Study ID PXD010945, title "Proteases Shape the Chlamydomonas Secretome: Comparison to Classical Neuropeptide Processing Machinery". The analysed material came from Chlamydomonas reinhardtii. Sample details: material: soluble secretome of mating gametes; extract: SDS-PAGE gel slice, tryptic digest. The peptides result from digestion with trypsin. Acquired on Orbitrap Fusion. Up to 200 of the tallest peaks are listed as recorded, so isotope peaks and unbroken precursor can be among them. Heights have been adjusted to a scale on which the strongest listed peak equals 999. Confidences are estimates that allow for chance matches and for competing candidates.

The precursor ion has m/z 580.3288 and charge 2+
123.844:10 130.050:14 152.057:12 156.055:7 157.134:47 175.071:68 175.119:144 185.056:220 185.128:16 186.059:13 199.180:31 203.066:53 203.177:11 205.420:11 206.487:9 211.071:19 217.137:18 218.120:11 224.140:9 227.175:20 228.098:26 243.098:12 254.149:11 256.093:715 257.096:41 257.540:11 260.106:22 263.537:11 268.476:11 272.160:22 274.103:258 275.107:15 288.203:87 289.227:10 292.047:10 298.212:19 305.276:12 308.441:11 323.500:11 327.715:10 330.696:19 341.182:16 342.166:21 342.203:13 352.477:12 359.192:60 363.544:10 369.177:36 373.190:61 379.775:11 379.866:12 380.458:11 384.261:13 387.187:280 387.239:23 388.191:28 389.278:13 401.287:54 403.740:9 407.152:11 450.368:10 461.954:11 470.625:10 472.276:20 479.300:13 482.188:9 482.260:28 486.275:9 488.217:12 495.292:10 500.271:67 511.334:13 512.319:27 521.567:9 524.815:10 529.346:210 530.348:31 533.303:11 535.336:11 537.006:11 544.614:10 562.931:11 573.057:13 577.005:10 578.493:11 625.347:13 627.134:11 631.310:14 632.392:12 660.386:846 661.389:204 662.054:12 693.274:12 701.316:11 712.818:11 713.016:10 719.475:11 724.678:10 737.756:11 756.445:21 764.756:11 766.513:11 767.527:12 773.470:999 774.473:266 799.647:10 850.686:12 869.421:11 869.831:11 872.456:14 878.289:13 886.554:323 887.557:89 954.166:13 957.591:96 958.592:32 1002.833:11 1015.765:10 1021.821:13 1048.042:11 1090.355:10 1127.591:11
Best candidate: DSALIMQLLR
Estimated confidence: confident
Runners-up: nothing close
Mods: none
Monoisotopic mass: 1158.6431 Da
Matched intensity: 87%
Cleavages seen: 8 of 9
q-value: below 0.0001
Observed mass: 1158.643 Da
Residues the ladder does not order: D1-S2
Peak assignments:
- 175.119: y1
- 288.203: y2
- 401.287: y3
- 529.346: y4
- 660.386: y5
- 330.696: y5++
- 773.470: y6
- 387.239: y6++
- 886.554: y7
- 957.591: y8
- 479.300: y8++
- 203.066: b2
- 274.103: b3
- 387.187: b4
- 500.271: b5
- 631.310: b6
- 872.456: b8
- 384.261: y3-NH3
- 511.334: y4-H2O
- 512.319: y4-NH3
- 756.445: y6-NH3
- 185.056: b2-H2O
- 256.093: b3-H2O
- 369.177: b4-H2O
- 482.260: b5-H2O
- 175.071: a2
- 359.192: a4
- 472.276: a5
- 157.134: int(AL-CO)
- 185.128: int(AL)
- 199.180: int(LI-CO)
- 227.175: int(LI)
- 254.149: int(SAL-H2O)
- 260.106: int(MQ)
- 272.160: int(SAL)
- 298.212: int(ALI)
- 373.190: int(IMQ)
- 486.275: int(LIMQ)
- 186.059: b2-H2O M+1
- 257.096: b3-H2O M+1
- 275.107: b3 M+1
- 388.191: b4 M+1
- 530.348: y4 M+1
- 661.389: y5 M+1
- 774.473: y6 M+1
- 887.557: y7 M+1
- 958.592: y8 M+1